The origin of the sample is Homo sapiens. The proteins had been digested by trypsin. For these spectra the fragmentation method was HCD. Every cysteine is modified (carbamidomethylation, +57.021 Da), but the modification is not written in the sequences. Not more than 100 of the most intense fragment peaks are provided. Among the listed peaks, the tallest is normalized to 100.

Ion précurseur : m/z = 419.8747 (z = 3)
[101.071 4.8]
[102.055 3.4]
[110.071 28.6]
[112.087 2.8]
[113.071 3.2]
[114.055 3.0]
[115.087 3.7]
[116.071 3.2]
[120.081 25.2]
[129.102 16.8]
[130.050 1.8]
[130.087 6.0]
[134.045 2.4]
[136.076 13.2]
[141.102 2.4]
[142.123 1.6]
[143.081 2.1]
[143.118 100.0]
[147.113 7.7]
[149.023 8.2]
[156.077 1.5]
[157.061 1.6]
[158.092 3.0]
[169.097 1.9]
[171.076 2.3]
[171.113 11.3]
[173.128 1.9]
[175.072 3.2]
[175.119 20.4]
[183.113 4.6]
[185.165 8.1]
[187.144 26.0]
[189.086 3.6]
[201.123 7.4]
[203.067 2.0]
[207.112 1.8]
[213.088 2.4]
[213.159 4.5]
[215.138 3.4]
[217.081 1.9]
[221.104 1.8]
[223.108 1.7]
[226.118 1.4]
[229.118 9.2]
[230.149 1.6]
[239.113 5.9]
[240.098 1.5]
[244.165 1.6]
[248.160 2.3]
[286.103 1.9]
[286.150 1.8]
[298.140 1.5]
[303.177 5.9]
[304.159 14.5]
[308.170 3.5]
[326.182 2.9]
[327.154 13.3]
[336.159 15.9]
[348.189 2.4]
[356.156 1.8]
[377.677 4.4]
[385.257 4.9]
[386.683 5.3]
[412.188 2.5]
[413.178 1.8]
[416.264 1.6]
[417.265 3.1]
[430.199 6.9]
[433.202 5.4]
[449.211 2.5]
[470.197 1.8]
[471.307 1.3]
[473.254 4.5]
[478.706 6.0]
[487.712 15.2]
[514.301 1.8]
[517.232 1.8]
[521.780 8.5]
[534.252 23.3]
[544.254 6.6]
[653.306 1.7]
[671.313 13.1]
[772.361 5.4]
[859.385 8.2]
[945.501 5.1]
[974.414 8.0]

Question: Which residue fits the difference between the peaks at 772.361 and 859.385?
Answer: Observed difference: 87.024. Matching residue: serine (S). Residue mass: 87.032.

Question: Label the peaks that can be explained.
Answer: E immonium = 102.06, H immonium = 110.07, R-NH3 immonium = 112.09, a_2+ = 143.12, y_1-NH3+ = 158.09, int. ST-H2O = 171.08, b_2+ = 171.11, int. DS-CO = 175.07, y_1+ = 175.12, int. ST = 189.09, int. ID-CO = 201.12, int. DS = 203.07, int. TH-H2O = 221.10, int. ID = 229.12, int. TH = 239.11, y_2-H2O+ = 286.15, y_2+ = 304.16, y_5-H2O++ = 327.15, y_5++ = 336.16, y_6-H2O++ = 377.68, y_6++ = 386.68, y_7++ = 430.20, y_3+ = 433.20, y_8-H2O++ = 478.71, y_8++ = 487.71, y_4+ = 534.25, y_9++ = 544.25, y_5-H2O+ = 653.31, y_5+ = 671.31, y_6+ = 772.36, y_7+ = 859.39, y_8+ = 974.41

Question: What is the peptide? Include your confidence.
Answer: GIIDSTHTEQ[+0.9840]R
Estimated confidence: 99%

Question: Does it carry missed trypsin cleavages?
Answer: Count: 0.

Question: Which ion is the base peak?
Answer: m/z: 143.118 | Ion: a_2+ | Description: the first 2 residues (GI), charge 1+, minus CO